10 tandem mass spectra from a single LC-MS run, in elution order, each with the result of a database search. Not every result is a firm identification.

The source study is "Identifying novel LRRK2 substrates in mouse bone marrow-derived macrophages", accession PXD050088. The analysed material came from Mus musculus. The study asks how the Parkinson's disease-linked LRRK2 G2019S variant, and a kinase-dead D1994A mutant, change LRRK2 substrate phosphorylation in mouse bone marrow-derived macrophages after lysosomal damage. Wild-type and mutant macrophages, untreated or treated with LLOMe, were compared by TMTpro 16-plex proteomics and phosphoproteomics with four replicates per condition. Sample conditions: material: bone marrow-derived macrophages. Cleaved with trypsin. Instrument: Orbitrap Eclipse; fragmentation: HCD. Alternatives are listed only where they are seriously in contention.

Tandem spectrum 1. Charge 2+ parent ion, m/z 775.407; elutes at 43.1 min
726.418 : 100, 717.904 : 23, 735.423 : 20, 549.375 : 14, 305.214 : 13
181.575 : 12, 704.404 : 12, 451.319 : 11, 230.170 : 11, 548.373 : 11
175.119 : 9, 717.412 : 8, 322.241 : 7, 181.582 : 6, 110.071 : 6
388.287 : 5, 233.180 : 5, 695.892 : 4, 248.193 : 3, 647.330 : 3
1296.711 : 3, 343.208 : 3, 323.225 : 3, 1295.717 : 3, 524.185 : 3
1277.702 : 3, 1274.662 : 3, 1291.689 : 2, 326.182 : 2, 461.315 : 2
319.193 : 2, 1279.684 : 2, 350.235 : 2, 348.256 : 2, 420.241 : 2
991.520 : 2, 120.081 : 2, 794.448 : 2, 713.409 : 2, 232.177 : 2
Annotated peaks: y1 175.119; y3 343.208; b1 461.315; y3-NH3 326.182; y9-H3PO4 991.520; b4-H3PO4 794.448; b9-H3PO4 1277.702; precursor-H3PO4++ 726.418; whole tag 305.214
Potential peptides:
#1 [TMTpro]-RTYS[Phospho]LTTPAR | 0.40
#2 [TMTpro]-RT[Phospho]YSLTTPAR | 0.20
#3 [TMTpro]-RTYSLTT[Phospho]PAR | 0.20
#4 [TMTpro]-RTYSLT[Phospho]TPAR | 0.10
Source protein: Insulin receptor substrate 2 (Irs2, P81122)

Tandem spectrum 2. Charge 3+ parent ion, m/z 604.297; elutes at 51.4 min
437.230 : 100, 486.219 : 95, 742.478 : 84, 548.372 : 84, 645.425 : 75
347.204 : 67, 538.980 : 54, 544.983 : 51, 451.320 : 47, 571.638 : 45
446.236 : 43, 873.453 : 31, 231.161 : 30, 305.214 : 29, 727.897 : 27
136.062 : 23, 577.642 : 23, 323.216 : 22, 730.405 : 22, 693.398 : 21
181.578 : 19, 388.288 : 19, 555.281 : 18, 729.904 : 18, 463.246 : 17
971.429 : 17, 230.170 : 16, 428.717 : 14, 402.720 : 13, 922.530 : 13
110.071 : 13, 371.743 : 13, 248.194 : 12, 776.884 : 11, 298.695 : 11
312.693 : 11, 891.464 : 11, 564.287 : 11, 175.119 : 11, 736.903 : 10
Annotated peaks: y1 451.320; y2 548.372; b1++ 231.161; b2++ 312.693; precursor-H3PO4+++ 571.638; whole tag 305.214
Potential peptides:
#1 [TMTpro]-RYNY[Phospho]TT[Phospho]PK[TMTpro] | 0.65
#2 [TMTpro]-RYNYT[Phospho]T[Phospho]PK[TMTpro] | 0.10
#3 [TMTpro]-RYNY[Phospho]T[Phospho]TPK[TMTpro] | 0.10
#4 [TMTpro]-RY[Phospho]NYTT[Phospho]PK[TMTpro] | 0.05

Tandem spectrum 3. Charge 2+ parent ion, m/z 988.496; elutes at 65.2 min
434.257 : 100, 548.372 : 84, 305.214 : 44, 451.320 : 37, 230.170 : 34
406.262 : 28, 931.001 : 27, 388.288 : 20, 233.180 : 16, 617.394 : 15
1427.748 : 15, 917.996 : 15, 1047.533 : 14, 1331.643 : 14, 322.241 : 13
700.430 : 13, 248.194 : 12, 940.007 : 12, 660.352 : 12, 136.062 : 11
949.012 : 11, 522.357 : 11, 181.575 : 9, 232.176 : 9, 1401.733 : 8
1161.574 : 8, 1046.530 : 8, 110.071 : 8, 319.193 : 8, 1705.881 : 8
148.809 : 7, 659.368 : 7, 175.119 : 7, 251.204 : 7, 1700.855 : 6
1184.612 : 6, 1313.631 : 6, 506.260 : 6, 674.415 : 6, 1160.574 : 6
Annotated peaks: y1 451.320; y2 548.372; b1 434.257; b3 660.352; b7 1046.530; b8 1160.574; y3-H3PO4 617.394; a1 406.262; whole tag 305.214
Potential peptides:
#1 [TMTpro]-EPETGLDNTS[Phospho]PK[TMTpro] | 0.98
Source protein: Cyclin-G-associated kinase (Gak, Q99KY4)

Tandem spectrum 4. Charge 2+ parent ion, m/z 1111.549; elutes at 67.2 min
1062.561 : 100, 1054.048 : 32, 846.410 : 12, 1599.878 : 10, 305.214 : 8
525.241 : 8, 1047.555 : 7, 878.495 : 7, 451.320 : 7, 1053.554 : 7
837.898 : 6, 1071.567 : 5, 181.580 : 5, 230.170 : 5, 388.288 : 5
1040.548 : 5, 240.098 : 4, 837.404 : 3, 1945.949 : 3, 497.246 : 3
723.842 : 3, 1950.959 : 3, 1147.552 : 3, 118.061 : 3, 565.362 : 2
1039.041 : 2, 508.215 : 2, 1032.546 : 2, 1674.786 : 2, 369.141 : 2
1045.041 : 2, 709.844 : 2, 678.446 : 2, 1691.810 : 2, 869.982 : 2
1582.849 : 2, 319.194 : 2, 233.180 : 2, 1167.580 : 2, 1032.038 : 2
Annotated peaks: y1 451.320; y2 565.362; y3 678.446; y10 1599.878; y11++ 878.495; y10-NH3 1582.849; y11-NH3++ 869.982; b2-H3PO4 240.098; b3-H3PO4 369.141; b4-H3PO4 525.241; b11-H3PO4++ 723.842; b13-H3PO4++ 837.404; precursor-H3PO4++ 1062.561; whole tag 305.214
Potential peptides:
#1 [Acetyl]-S[Phospho]QERPTFYRQELNK[TMTpro] | 0.90
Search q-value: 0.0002
Source protein: Mitogen-activated protein kinase 14 (Mapk14, P47811)

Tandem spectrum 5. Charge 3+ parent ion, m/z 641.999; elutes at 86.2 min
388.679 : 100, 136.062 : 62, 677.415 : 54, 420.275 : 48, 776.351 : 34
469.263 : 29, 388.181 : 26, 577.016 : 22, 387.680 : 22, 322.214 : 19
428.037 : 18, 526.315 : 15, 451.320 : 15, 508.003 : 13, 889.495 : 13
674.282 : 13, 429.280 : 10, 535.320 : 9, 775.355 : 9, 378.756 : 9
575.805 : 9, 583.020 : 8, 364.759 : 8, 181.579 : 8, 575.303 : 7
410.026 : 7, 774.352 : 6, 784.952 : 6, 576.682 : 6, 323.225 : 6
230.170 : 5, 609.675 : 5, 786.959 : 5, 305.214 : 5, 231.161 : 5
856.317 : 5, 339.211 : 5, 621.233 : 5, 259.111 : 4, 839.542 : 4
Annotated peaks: y1 451.320; y3 677.415; y3++ 339.211; y5 889.495; b1++ 231.161; b3-H3PO4++ 322.214; b4-H3PO4++ 378.756; b5-H3PO4++ 469.263; b7-H3PO4++ 575.303; whole tag 305.214; b7-H3PO4++ isotope 575.805
Potential peptides:
#1 [TMTpro]-RLS[Phospho]LT[Phospho]PDPEK[TMTpro] | 0.99
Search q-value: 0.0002
Source protein: FK506-binding protein 15 (Fkbp15, Q6P9Q6)

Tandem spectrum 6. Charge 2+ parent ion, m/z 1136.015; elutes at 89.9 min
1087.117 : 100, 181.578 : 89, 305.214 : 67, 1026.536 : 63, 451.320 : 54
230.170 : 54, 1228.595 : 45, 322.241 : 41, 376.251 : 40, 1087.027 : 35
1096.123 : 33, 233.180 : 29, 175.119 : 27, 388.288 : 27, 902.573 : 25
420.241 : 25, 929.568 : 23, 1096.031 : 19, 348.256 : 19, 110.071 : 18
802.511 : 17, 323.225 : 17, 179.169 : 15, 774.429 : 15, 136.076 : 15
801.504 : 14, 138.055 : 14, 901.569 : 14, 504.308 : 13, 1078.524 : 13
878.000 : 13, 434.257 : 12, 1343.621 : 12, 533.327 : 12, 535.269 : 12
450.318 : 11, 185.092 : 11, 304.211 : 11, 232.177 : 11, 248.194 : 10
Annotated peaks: y1 175.119; y8 1026.536; y10 1228.595; y11 1343.621; b1 376.251; b2 504.308; a1 348.256; precursor-H3PO4++ 1087.027; Y immonium 136.076; whole tag 305.214
Potential peptides:
#1 [TMTpro]-AQS[Phospho]QEDSDYINANYIR | 0.90
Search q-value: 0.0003
Source protein: Tyrosine-protein phosphatase non-receptor type 7 (Ptpn7, Q8BUM3)

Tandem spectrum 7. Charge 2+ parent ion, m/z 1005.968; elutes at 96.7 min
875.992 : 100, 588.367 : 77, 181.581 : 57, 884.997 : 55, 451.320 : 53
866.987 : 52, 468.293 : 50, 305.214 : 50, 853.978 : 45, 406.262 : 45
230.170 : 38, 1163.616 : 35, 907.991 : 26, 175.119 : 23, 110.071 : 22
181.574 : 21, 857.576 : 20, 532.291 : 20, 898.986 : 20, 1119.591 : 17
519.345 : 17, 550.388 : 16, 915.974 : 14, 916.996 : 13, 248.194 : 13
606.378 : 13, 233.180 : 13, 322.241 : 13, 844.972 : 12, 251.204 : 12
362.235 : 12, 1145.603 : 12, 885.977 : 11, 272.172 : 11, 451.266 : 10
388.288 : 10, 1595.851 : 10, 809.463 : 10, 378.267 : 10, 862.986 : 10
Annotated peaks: y1 175.119; y4 532.291; b1 406.262; b2 519.345; b3 606.378; y4-CH4SO 468.293; y7-CH4SO 809.463; b3-H2O 588.367; a1 378.267; whole tag 305.214
Potential peptides:
#1 [TMTpro]-TISPS[Phospho]TS[Phospho]NNIPLM[Oxidation]R | 0.35
#2 [TMTpro]-TISPS[Phospho]T[Phospho]SNNIPLM[Oxidation]R | 0.20
#3 [TMTpro]-TISPST[Phospho]S[Phospho]NNIPLM[Oxidation]R | 0.15
#4 [TMTpro]-TIS[Phospho]PS[Phospho]TSNNIPLM[Oxidation]R | 0.05

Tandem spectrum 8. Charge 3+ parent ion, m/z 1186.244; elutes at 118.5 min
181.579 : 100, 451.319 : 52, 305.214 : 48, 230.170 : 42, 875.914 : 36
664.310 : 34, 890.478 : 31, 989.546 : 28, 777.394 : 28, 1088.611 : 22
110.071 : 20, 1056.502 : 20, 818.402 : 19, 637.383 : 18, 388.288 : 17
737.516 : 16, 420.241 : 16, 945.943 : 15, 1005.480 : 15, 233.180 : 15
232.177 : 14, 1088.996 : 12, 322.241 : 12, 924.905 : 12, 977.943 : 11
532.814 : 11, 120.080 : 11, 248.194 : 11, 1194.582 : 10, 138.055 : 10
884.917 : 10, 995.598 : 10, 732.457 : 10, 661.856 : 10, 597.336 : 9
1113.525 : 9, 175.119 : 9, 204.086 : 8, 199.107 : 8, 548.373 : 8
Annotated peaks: y1 451.319; y3 637.383; y8 1194.582; b1 420.241; b3 664.310; b4 777.394; b5 890.478; b6 989.546; b7 1088.611; H immonium 110.071; whole tag 305.214
Potential peptides:
#1 [TMTpro]-DEDILVVVQNTQDTAHIS[Phospho]PTDEDGEK[TMTpro] | 0.75
#2 [TMTpro]-DEDILVVVQNT[Phospho]QDTAHISPTDEDGEK[TMTpro] | 0.05
#3 [TMTpro]-DEDILVVVQNTQDT[Phospho]AHISPTDEDGEK[TMTpro] | 0.05
Source protein: TBC1 domain family, member 16 (Tbc1d16, A2ABG4)

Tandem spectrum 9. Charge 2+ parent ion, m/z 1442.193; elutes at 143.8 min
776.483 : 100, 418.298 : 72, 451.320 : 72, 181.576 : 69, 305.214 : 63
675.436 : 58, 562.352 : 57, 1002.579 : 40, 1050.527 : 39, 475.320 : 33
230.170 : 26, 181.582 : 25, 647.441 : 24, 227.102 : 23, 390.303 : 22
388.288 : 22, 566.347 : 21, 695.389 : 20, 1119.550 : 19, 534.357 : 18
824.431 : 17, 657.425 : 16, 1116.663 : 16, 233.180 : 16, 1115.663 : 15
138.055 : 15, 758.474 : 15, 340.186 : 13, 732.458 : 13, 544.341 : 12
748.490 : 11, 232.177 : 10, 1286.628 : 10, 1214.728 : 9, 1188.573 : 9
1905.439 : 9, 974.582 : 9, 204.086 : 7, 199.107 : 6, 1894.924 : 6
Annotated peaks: y1 451.320; y2 566.347; y3 695.389; y4 824.431; y6 1050.527; b1 418.298; b2 475.320; b3 562.352; b4 675.436; b5 776.483; b7 1002.579; b8 1115.663; b9 1214.728; y7-H3PO4 1119.550; b3-H2O 544.341; b4-H2O 657.425; b5-H2O 758.474; a1 390.303; a3 534.357; a4 647.441; a5 748.490; a7 974.582; internal TP 199.107; internal PE 227.102; internal PEI 340.186; whole tag 305.214; b8 isotope 1116.663
Potential peptides:
#1 [TMTpro]-LGSLTPEIVST[Phospho]PSS[Phospho]PEEEDK[TMTpro] | 0.45
#2 [TMTpro]-LGSLTPEIVS[Phospho]TPSS[Phospho]PEEEDK[TMTpro] | 0.35
#3 [TMTpro]-LGSLTPEIVSTPS[Phospho]S[Phospho]PEEEDK[TMTpro] | 0.20
Source protein: UBX domain-containing protein 2B (Ubxn2b, Q0KL01)

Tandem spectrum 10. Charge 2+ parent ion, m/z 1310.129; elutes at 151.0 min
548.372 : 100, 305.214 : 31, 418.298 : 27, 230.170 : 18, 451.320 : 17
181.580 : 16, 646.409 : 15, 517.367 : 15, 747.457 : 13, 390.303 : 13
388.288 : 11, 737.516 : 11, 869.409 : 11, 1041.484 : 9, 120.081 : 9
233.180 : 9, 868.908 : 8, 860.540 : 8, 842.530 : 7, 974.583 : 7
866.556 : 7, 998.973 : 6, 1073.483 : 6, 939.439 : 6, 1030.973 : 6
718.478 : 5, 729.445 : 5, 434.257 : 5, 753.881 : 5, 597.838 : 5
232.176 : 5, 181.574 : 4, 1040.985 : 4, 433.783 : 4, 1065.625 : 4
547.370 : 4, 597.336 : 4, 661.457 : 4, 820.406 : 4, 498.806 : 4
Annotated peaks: y1 451.320; y2 548.372; y3 661.457; y4 718.478; b1 418.298; b2 517.367; b3 646.409; b4 747.457; b5 860.540; b6 974.583; b4-H2O 729.445; b5-H2O 842.530; a1 390.303; F immonium 120.081; whole tag 305.214
Potential peptides:
#1 [TMTpro]-IVETINS[Phospho]DS[Phospho]DSEFGIPK[TMTpro] | 0.35
#2 [TMTpro]-IVETINS[Phospho]DSDS[Phospho]EFGIPK[TMTpro] | 0.35
#3 [TMTpro]-IVETINSDS[Phospho]DS[Phospho]EFGIPK[TMTpro] | 0.25
Source protein: DNA topoisomerase 2-beta (Top2b, Q64511)